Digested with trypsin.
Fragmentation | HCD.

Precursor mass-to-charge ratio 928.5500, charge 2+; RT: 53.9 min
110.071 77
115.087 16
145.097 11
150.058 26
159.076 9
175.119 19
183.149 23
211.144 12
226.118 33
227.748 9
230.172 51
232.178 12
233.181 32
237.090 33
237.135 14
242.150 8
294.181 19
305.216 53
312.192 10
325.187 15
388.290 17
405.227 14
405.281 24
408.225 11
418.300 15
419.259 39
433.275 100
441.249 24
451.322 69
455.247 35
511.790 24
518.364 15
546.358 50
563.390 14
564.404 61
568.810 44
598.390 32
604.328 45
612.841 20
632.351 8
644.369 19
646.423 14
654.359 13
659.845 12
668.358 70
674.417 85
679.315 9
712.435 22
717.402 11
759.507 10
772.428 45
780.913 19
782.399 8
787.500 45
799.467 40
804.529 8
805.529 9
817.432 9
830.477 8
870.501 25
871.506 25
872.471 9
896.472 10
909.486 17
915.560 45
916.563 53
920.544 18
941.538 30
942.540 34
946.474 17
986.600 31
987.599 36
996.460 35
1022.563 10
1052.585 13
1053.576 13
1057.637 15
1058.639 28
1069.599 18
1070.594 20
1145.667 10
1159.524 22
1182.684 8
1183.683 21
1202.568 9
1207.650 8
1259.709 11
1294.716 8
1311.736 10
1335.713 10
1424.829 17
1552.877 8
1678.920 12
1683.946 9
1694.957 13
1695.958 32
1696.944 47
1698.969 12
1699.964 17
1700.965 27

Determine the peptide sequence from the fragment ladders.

Charge 2+ and m/z 928.5500 put the neutral mass of the precursor at 1855.085 Da.

For the y series, read from the C-terminus and start from water plus a proton (19.018):
y1 451.322: +432.304 = K(+304.21)
y2 598.390: +147.068 = F
y3 712.435: +114.045 = N
y4 799.467: +87.032 = S
y5 870.501: +71.034 = A
y6 941.538: +71.037 = A
y7 1069.599: +128.061 = Q
y8 1182.684: +113.085 = L/I
Between the last y ion and the whole peptide (MH+): 673.41 = a gap that this step does not resolve

Reading the b ions from the N-terminus, with a proton (1.007) as the start:
b1 433.275: +432.268 = Q with the terminal +304.21
b2 546.358: +113.083 = L/I
b3 674.417: +128.059 = Q
b4 787.500: +113.083 = L/I
b5 915.560: +128.060 = Q
b6 986.600: +71.040 = A
b7 1057.637: +71.037 = A

For the matched peptide, [TMTpro]-QLQLQAASNFK[TMTpro], the calculated mass is 1855.081 Da. Telling L from I takes more than these masses.

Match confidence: firm, 99%
Fragment ions:
m/z 305.216: whole tag
m/z 405.281: a1+
m/z 433.275: b1+
m/z 441.249: internal QLQA
m/z 451.322: y1+
m/z 518.364: a2+
m/z 546.358: b2+
m/z 598.390: y2+
m/z 646.423: a3+
m/z 674.417: b3+
m/z 712.435: y3+
m/z 759.507: a4+
m/z 787.500: b4+
m/z 799.467: y4+
m/z 870.501: y5+
m/z 871.506: y5+ M+1
m/z 915.560: b5+
m/z 941.538: y6+
m/z 942.540: y6+ M+1
m/z 986.600: b6+
m/z 987.599: b6+ M+1
m/z 1057.637: b7+
m/z 1069.599: y7+
m/z 1070.594: y7+ M+1
m/z 1182.684: y8+